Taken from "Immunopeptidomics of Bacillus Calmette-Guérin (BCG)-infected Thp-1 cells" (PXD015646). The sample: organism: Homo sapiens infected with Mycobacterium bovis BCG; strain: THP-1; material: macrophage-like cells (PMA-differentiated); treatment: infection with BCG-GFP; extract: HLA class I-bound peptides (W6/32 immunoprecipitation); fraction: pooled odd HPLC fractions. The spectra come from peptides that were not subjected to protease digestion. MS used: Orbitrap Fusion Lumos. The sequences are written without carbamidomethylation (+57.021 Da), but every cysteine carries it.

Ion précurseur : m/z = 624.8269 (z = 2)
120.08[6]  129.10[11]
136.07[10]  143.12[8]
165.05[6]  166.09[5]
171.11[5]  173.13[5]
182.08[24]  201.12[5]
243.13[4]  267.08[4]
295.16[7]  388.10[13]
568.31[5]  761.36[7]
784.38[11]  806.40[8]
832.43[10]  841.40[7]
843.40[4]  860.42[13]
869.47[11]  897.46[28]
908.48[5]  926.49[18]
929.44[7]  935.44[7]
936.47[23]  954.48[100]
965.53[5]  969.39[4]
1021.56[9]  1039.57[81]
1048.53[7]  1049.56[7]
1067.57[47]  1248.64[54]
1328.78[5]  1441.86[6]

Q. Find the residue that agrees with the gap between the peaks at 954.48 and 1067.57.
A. Observed difference: 113.09. Matching residue: leucine or isoleucine (L/I). Residue mass: 113.08.

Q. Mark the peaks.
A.
182.08: y1 +Y
295.16: y2 +I
568.31: b5
784.38: b7 +SE
897.46: b8 +L
954.48: b9 +G
1067.57: b10 +I
936.47: b9-H2O
1049.56: b10-H2O
869.47: a8
926.49: a9
1039.57: a10
1248.64: p
143.12: LG-CO internal
171.11: LG internal
243.13: EL internal
136.07: imm. Y

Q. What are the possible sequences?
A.
- [Gln->pyro-Glu]-QAKKESELGIY (confidence 99%)

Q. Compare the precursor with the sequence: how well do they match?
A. The calculated m/z equals 624.8272; accordingly, the error equals -0.4 ppm.

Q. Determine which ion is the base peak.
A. That's b9 at m/z 954.48, in other words the first 9 residues (QAKKESELG), charge 1+.